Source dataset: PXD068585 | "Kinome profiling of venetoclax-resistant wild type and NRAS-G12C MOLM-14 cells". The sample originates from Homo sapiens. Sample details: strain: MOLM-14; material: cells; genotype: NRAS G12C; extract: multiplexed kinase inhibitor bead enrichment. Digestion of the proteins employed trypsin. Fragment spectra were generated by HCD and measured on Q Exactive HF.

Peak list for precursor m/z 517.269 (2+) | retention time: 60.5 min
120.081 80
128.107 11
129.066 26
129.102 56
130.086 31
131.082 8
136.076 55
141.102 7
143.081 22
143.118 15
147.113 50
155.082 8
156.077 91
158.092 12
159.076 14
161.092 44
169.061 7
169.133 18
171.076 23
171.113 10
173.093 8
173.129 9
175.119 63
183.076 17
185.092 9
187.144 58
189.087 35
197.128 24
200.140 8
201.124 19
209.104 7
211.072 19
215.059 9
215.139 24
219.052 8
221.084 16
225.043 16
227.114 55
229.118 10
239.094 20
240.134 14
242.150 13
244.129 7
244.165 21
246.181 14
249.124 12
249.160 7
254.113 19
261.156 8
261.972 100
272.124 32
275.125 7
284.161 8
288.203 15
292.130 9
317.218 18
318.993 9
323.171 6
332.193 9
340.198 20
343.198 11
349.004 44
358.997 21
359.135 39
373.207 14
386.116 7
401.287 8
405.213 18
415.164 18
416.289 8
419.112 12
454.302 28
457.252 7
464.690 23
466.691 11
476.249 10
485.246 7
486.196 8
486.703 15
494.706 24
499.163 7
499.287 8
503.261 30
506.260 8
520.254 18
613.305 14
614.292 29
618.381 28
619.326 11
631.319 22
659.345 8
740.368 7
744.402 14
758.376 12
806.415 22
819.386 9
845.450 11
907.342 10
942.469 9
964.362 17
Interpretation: TSTIQYLAH (firm, 99%)
Modifications: none | Theoretical neutral mass: 1032.5240 Da | Explained intensity: 26% | From protein: Midasin (MDN1, Q9NU22) | Observed mass: 1032.523 Da
Annotated peaks:
136.076 Imm-Y
156.077 y1+
161.092 a2+
171.076 b2-H2O+
189.087 b2+
209.104 y2-H2O+
227.114 y2+
272.124 b3-H2O+
340.198 y3+
343.198 internal TIQ
405.213 internal IQY
476.249 internal QYLA
503.261 y4+
506.260 internal TIQY
614.292 y5-NH3+
631.319 y5+
744.402 y6+
845.450 y7+